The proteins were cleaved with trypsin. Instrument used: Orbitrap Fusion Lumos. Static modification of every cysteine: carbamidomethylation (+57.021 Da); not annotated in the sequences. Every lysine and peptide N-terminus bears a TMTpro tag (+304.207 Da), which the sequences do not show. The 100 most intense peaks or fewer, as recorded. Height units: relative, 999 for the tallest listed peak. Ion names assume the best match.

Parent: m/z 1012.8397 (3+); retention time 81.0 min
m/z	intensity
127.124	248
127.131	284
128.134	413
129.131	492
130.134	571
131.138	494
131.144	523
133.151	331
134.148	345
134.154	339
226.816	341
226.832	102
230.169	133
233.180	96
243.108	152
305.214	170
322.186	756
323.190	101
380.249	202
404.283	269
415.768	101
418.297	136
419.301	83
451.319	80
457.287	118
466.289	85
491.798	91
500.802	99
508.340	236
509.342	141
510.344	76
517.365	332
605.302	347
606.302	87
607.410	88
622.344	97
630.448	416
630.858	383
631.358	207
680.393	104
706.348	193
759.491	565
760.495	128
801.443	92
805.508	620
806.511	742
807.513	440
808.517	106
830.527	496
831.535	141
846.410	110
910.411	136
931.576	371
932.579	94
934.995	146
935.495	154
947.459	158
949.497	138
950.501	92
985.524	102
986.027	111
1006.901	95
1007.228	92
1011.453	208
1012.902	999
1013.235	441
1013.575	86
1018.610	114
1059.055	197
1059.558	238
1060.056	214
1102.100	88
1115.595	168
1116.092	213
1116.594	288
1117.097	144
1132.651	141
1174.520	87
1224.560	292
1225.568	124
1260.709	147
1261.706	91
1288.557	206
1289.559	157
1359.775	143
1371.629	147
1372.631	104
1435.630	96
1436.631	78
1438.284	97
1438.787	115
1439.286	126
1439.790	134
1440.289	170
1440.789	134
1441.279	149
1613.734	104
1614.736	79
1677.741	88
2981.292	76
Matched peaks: 322.186 y2 +FR | 605.302 y5 +PAD | 706.348 y6 +T | 910.411 y8 +GM(ox) | 1174.520 y10 +YT | 1288.557 y12 +GG | 1435.630 y13 +F | 1677.741 y15 +NQ | 404.283 b1 +V | 517.365 b2 +L | 630.448 b3 +I | 759.491 b4 +E | 830.527 b5 +A | 931.576 b6 +T | 1018.610 b7 +S | 1132.651 b8 +N | 1260.709 b9 +Q | 1359.775 b10 +V | 846.410 y8-CH4SO | 947.459 y9-CH4SO | 1224.560 y12-CH4SO | 1371.629 y13-CH4SO | 1613.734 y15-CH4SO | 243.108 internal-NQ | 305.214 tag ion | 127.124 reporter | 127.131 reporter | 128.134 reporter | 129.131 reporter | 130.134 reporter | 131.138 reporter | 131.144 reporter | 133.151 reporter | 134.148 reporter | 134.154 reporter | 323.190 y2 isotope | 606.302 y5 isotope | 760.495 b4 isotope | 831.535 b5 isotope | 932.579 b6 isotope | 1225.568 y12-CH4SO isotope | 1261.706 b9 isotope | 1289.559 y12 isotope | 1372.631 y13-CH4SO isotope | 1436.631 y13 isotope | 1614.736 y15-CH4SO isotope
Peptide matches:
* VLIEATSNQVNQFGGYTGM(ox)TPADFR [high, 99%]
PTMs: oxidation on M19
Chemical formula: C127[13C]7H207N33[15N]2O43S
Theoretical neutral mass: 3035.4983 Da
Precursor mass error: -0.3 ppm
Bonds covered: 17 of 24